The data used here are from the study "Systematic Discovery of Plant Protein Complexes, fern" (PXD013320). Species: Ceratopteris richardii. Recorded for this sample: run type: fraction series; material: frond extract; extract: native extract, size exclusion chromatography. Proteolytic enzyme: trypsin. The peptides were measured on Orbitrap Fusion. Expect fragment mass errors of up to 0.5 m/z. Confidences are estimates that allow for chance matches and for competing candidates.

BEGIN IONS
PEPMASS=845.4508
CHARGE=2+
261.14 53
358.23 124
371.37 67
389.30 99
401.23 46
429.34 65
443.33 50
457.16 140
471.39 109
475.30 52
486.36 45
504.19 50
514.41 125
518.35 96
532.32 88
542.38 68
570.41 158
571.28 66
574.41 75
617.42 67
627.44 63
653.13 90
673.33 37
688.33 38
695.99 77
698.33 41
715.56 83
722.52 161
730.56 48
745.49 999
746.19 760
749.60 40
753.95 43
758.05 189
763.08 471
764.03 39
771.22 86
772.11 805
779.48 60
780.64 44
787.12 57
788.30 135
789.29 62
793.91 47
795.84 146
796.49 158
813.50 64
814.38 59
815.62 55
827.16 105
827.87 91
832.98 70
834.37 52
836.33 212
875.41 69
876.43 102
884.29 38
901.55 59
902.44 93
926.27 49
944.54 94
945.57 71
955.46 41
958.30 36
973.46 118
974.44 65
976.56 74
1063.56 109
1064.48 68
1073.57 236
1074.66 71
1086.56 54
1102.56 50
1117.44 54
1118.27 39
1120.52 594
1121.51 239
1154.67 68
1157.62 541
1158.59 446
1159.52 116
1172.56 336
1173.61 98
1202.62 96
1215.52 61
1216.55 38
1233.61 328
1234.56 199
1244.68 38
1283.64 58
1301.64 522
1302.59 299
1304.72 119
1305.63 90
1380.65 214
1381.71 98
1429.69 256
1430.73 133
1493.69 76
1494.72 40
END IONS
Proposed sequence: VPLFIGSTEEVEKLE (confidence 0.99)
Molecular formula: C77H124N16O26
Precursor mass error: -0.1 ppm
Matched intensity: 53%
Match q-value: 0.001
Species: Ceratopteris richardii
Specificity: one end was not made by the enzyme
Fragment assignments: y2 261.14, y3 389.30, b4 457.16, y4 518.35, y9++ 532.32, a5 542.38, b5 570.41, b5 iso1 571.28, b6 627.44, b13++ 715.56, y6 746.19, b14++ 772.11, y14++ 795.84, precursor-H2O++ 836.33, y7 875.41, b9 944.54, b9 iso1 945.57, y8 976.56, y9 1063.56, y9 iso1 1064.48, b10 1073.57, b10 iso1 1074.66, y10-H2O 1102.56, y10 1120.52, y10 iso1 1121.51, b11-H2O 1154.67, b11 1172.56, b11 iso1 1173.61, y11-H2O 1215.52, y11 1233.61, y11 iso1 1234.56, b12-H2O 1283.64, b12 1301.64, b12 iso1 1302.59, y12 1380.65, y12 iso1 1381.71, b13 1429.69, b13 iso1 1430.73, y13 1493.69, y13 iso1 1494.72